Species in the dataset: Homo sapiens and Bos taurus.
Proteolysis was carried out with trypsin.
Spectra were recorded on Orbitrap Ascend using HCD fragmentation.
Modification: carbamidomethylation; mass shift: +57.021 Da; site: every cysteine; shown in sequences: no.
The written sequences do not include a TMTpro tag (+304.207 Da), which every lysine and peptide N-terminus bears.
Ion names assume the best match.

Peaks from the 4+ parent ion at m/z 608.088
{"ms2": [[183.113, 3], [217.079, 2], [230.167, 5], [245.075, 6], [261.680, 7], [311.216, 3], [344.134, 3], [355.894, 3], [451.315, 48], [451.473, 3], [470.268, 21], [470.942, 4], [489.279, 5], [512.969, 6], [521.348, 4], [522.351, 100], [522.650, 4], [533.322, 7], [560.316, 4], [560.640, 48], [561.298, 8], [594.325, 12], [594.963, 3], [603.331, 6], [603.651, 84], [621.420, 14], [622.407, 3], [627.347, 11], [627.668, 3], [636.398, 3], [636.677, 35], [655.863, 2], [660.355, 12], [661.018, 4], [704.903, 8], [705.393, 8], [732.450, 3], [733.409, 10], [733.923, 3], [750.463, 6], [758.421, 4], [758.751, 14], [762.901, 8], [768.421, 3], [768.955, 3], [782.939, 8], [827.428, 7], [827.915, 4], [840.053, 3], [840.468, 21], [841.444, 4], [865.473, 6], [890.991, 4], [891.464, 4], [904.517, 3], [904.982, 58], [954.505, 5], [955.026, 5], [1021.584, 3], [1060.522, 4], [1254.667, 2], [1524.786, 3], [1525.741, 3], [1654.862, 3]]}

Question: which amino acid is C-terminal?
Lysine, K.

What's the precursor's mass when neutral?
Result 2428.323 Da; calc: (m/z − 1.00728) × 4.

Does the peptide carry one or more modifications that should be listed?
No, nothing to report.

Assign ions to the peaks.
451.315 = y_1 | 522.351 = y_2 | 261.680 = y_2^2 | 621.420 = y_3 | 311.216 = y_3^2 | 750.463 = y_4 | 865.473 = y_5 | 1021.584 = y_7 | 533.322 = b_4^2 | 355.894 = b_4^3 | 704.903 = b_7^2 | 470.268 = b_7^3 | 733.409 = b_8^2 | 489.279 = b_8^3 | 782.939 = b_9^2 | 840.468 = b_10^2 | 560.640 = b_10^3 | 904.982 = b_11^2 | 603.651 = b_11^3 | 954.505 = b_12^2 | 636.677 = b_12^3 | 660.355 = b_13^3 | 732.450 = y_4-H2O | 217.079 = internal-DE-CO | 245.075 = internal-DE

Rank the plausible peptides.
  RKGDEVDGVDEVAK [90%]